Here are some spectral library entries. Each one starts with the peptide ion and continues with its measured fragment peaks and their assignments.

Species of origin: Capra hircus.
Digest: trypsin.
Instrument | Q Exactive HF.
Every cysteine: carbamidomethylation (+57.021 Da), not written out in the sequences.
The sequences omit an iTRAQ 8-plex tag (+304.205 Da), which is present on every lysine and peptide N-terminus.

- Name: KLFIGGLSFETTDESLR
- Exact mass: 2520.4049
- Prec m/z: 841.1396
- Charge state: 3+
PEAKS
369.256|100 = b1(2+);
499.332|83 = b3(2+);
485.335|69;
425.798|63 = b2(2+);
504.278|54 = y4;
1411.667|51 = y13;
612.894|43 = b6(2+);
175.119|38 = y1;
1184.540|37 = y10;
821.401|36 = y7;
411.802|26;
368.755|26;
1524.760|24 = y14;
203.184|24;
1097.516|24 = y9;
950.440|23 = y8;
201.183|22;
375.237|22 = y3;
484.833|20;
425.298|19;
555.875|19 = b4(2+);
1671.827|17 = y15;
498.828|17;
669.438|16 = b7(2+);
655.440|16;
147.109|15;
712.952|15 = b8(2+);
584.388|15 = b5(2+);
703.949|14 = b8-H2O(2+);
1354.651|13 = y12;
720.353|13 = y6;
141.092|13;
219.192|12;
205.190|12;
305.207|12;
541.878|11;
737.509|11 = b1;
1784.904|11 = y16;
221.195|10;
207.114|10
Assignment confidence: 0.99

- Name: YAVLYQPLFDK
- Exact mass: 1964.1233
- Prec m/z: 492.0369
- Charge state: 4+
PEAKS
136.076|100 = immonium Y;
323.220|100;
219.192|69;
539.311|55 = b2;
201.180|53;
638.377|50 = b3;
145.100|42;
468.271|38 = b1;
751.459|31 = b4;
451.315|30 = y1;
147.109|27;
227.411|26;
153.108|25;
203.184|24;
183.149|23;
101.071|22 = immonium Q;
305.209|21 = tag ion;
566.340|20 = y2;
221.194|20;
504.368|17;
143.107|16;
163.112|15;
713.407|14 = y3;
480.295|14;
249.163|13;
181.097|12;
141.103|12;
171.080|11;
171.050|11;
211.144|10;
511.317|10 = a2;
292.130|9;
525.759|9;
513.780|9;
171.133|8;
156.334|8
Assignment confidence: 0.99

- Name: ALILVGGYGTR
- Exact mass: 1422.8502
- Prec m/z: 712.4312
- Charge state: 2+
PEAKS
1119.653|100;
376.246|76 = b1;
1048.616|44 = y10;
822.445|39 = y8;
935.532|32 = y9;
489.330|32 = b2;
175.119|26 = y1;
602.415|24 = b3;
709.365|24 = y7;
610.294|23 = y6;
201.182|21;
298.213|16;
203.184|16;
1277.750|16;
1281.747|16;
715.498|12 = b4;
1283.767|12;
136.076|11 = immonium Y;
1205.671|10;
227.175|10 = int. LI;
219.191|10;
1275.733|10;
316.162|9 = y3-NH3;
461.336|9 = a2;
304.225|9;
158.093|9 = y1-NH3;
145.101|9;
305.210|9 = tag ion;
205.191|8;
147.109|8;
1203.660|8;
227.431|8;
141.093|7;
348.253|7 = a1;
149.117|6;
593.266|6 = y6-NH3;
163.111|6;
1101.641|5;
479.225|5 = y4-NH3;
259.142|5 = y2-NH3
Assignment confidence: 0.99

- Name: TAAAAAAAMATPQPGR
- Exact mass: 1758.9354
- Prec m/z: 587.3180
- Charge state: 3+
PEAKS
619.368|100 = b4;
690.403|92 = b5;
345.706|80;
554.304|75 = y5;
548.330|61 = b3;
381.225|59;
761.442|58 = b6;
310.188|55;
329.193|50 = y3;
726.389|49 = y7;
312.167|45 = y3-NH3;
104.053|37 = immonium M;
832.477|33 = b7;
175.119|30 = y1;
655.352|28 = y6;
226.119|26 = int. PQ;
477.293|25 = b2;
857.428|24 = y8;
903.516|22 = b8;
143.081|19 = int. AA;
203.085|15 = int. AM;
274.669|15;
416.742|14;
928.468|14 = y9;
406.257|13 = b1;
269.164|12;
708.378|12 = y7-H2O;
277.655|11 = y5(2+);
175.090|11 = int. AM-CO;
127.086|11;
611.321|10;
172.108|10;
272.170|9;
388.247|9;
101.071|9 = immonium Q;
214.119|9 = int. AAA;
173.093|8 = int. AT;
537.277|8 = y5-NH3;
591.370|7;
181.097|7
Assignment confidence: 0.99